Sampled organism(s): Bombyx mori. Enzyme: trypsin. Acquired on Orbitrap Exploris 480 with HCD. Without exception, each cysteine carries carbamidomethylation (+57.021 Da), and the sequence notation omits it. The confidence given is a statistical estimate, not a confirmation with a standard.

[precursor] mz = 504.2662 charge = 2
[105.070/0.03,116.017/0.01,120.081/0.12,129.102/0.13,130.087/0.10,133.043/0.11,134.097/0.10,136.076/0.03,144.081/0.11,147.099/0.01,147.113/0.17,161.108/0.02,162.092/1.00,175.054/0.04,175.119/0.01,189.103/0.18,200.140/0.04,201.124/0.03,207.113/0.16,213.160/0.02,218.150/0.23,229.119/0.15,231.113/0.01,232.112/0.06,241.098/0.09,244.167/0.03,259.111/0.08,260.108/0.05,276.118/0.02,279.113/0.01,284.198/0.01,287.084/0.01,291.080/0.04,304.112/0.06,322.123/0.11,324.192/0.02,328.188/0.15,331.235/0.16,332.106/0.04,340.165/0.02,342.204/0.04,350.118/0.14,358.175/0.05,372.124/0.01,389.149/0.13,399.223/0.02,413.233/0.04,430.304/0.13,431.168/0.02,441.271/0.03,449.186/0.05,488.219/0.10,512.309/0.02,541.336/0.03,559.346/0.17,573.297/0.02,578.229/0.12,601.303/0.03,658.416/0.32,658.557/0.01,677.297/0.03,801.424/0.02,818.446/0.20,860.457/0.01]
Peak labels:
147.113	y1 +K
218.150	y2 +A
331.235	y3 +L
430.304	y4 +V
559.346	y5 +E
658.416	y6 +V
818.446	y7 +C
350.118	b2 +[Acetyl]-FC
449.186	b3 +V
578.229	b4 +E
677.297	b5 +V
129.102	y1-H2O
130.087	y1-NH3
200.140	y2-H2O
201.124	y2-NH3
541.336	y5-H2O
801.424	y7-NH3
332.106	b2-H2O
162.092	a1
322.123	a2
213.160	int VL
229.119	int VE
232.112	int CV-CO
260.108	int CV
284.198	int VLA
324.192	int EVL-H2O
328.188	int VEV
342.204	int EVL
389.149	int CVE
441.271	int VEVL
488.219	int CVEV
120.081	imm(F)
133.043	imm(C(cam))
Possible peptides:
1. [Acetyl]-FCVEVLAK (prob. 85%)
Modified residues: acetylation on the N-terminus
Matched intensity: 77%
Bonds covered: 7 of 7
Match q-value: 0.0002